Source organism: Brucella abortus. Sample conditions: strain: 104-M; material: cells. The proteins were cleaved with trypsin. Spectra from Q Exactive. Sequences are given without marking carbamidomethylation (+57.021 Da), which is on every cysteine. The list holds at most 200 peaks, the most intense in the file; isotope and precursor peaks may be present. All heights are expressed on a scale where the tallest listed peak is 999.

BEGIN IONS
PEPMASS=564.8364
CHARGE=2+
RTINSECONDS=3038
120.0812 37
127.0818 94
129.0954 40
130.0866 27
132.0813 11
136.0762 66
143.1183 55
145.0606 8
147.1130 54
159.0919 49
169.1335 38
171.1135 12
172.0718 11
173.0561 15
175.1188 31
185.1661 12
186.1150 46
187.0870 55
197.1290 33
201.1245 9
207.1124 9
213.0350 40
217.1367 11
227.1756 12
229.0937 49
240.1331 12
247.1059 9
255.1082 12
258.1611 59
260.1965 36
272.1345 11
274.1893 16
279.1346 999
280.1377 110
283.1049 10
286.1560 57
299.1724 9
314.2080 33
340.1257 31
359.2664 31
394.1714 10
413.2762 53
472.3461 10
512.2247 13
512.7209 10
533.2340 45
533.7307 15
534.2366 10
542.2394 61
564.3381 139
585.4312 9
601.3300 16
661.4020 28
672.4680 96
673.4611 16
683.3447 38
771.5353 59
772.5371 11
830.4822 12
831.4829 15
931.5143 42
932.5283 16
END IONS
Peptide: GDGQVSLIVIK (prob. 90%)
Monoisotopic mass: 1127.6550 Da; Precursor error: +2.9 ppm; Intensity explained: 13%; Bond coverage: 8 of 10; Residues the ladder does not order: G1-D2, G3-Q4
Interpreted peaks: 147.1130 is y1 | 260.1965 is y2 | 359.2664 is y3 | 472.3461 is y4 | 585.4312 is y5 | 672.4680 is y6 | 771.5353 is y7 | 173.0561 is b2 | 130.0866 is y1-NH3 | 340.1257 is b4-H2O | 145.0606 is a2 | 772.5371 is y7 M+1